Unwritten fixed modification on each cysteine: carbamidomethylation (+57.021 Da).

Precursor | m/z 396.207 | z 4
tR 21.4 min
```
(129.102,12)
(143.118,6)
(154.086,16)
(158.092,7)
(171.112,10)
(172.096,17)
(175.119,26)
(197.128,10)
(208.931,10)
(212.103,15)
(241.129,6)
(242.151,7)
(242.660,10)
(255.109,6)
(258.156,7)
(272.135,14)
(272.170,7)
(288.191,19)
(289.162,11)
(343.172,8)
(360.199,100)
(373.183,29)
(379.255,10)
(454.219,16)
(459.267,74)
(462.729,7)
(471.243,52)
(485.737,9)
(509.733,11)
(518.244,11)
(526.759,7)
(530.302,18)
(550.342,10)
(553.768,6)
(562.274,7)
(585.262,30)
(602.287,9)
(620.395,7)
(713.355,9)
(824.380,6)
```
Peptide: TRDPDKPNQAVANR
ID confidence: confident, 99%
Other contenders: none
Calculated mass: 1580.8019 Da
Matched intensity: 66%
Bonds covered: 10 of 13
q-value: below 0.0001
Organism: Amycolatopsis mediterranei
Measured neutral mass: 1580.799 Da
Ions assigned:
```
(129.102,12) ?
(143.118,6) int(AV-CO)
(154.086,16) ?
(158.092,7) y1-NH3
(171.112,10) int(AV)
(172.096,17) ?
(175.119,26) y1
(197.128,10) ?
(208.931,10) ?
(212.103,15) int(PN)
(241.129,6) b2-NH3
(242.151,7) int(AVA)
(242.660,10) ?
(255.109,6) ?
(258.156,7) b2
(272.135,14) y2-NH3
(272.170,7) ?
(288.191,19) ?
(289.162,11) y2
(343.172,8) y3-NH3
(360.199,100) y3
(373.183,29) b3
(379.255,10) ?
(454.219,16) b8-NH3²⁺
(459.267,74) y4
(462.729,7) b8²⁺
(471.243,52) ?
(485.737,9) ?
(509.733,11) ?
(518.244,11) b9-NH3²⁺
(526.759,7) b9²⁺
(530.302,18) y5
(550.342,10) ?
(553.768,6) b10-NH3²⁺
(562.274,7) b10²⁺
(585.262,30) b5
(602.287,9) ?
(620.395,7) ?
(713.355,9) b6
(824.380,6) ?
```

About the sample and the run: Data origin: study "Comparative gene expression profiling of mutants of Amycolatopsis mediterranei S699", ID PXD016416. The sample was obtained from Amycolatopsis mediterranei S699. Proteolysis was carried out with trypsin. Acquisition was done on Q Exactive.